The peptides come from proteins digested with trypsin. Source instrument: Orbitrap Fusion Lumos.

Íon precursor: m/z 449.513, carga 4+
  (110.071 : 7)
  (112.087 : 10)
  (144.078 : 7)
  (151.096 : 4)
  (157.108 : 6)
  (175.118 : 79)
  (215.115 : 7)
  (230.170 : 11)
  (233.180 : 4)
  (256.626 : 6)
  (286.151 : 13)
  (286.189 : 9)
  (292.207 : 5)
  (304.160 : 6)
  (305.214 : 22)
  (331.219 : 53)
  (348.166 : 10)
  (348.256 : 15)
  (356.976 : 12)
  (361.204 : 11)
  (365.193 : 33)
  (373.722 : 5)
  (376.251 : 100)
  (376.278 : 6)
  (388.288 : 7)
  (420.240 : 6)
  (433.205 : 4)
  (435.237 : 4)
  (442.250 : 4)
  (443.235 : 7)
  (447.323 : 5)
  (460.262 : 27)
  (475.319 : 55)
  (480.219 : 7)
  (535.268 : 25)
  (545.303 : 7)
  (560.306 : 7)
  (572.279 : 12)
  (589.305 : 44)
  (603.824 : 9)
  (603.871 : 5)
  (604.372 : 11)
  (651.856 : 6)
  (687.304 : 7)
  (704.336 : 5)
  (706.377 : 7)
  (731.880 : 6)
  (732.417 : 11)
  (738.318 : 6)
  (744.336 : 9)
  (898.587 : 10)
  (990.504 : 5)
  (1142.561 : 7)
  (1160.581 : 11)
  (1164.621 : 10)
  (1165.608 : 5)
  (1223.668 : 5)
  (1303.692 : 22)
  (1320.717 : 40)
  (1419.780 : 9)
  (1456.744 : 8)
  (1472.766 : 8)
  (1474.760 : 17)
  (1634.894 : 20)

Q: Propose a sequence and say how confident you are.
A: [TMTpro]-AVPSK[TMTpro]N[Deamidated]EERR
Confidence: 99%
Runners-up: -

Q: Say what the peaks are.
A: 112.087 (imm R-17); 157.108 (y1-18); 175.118 (y1); 286.151 (y4-18^2); 305.214 (intact tag); 331.219 (y2); 348.256 (a1); 376.251 (b1); 442.250 (y3-18); 443.235 (y3-17); 447.323 (a2); 460.262 (y3); 475.319 (b2); 560.306 (y6-17^2); 572.279 (y4-17); 589.305 (y4); 603.824 (y7-17^2); 603.871 (b6^2); 651.856 (y8-18^2); 687.304 (y5-17); 704.336 (y5); 732.417 (PSK[TMTpro]N[Deamidated] internal); 990.504 (PSK[TMTpro]N[Deamidated]EE internal); 1223.668 (y7); 1303.692 (y8-17); 1320.717 (y8); 1419.780 (y9)